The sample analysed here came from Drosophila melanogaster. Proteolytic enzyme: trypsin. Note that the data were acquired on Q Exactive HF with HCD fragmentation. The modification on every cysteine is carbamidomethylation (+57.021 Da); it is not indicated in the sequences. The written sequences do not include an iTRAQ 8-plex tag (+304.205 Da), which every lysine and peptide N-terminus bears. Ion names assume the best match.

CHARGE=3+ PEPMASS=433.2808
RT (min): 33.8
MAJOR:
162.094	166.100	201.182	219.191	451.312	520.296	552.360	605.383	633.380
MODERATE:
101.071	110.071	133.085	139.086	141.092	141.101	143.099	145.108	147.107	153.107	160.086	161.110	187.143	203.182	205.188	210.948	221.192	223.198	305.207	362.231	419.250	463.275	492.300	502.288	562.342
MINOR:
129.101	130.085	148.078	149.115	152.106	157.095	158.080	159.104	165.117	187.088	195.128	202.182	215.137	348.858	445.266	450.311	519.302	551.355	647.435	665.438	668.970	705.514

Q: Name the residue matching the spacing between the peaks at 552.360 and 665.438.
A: The step is 113.078; leucine or isoleucine (L/I) has residue mass 113.084 and matches it.

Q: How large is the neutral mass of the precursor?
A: Multiplying (m/z − 1.00728) by 3 gives a neutral mass of 1296.821 Da.

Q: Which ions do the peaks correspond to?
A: cleaved tag = 305.207; b(1) = 362.231; b(2)-H2O = 445.266; y(1) = 451.312; b(2) = 463.275; a(3) = 492.300; b(3)-H2O = 502.288; b(3) = 520.296; y(2) = 552.360; a(4) = 605.383; b(4) = 633.380; y(3)-H2O = 647.435; y(3) = 665.438

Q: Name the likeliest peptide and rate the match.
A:
* GTGLLTK	0.99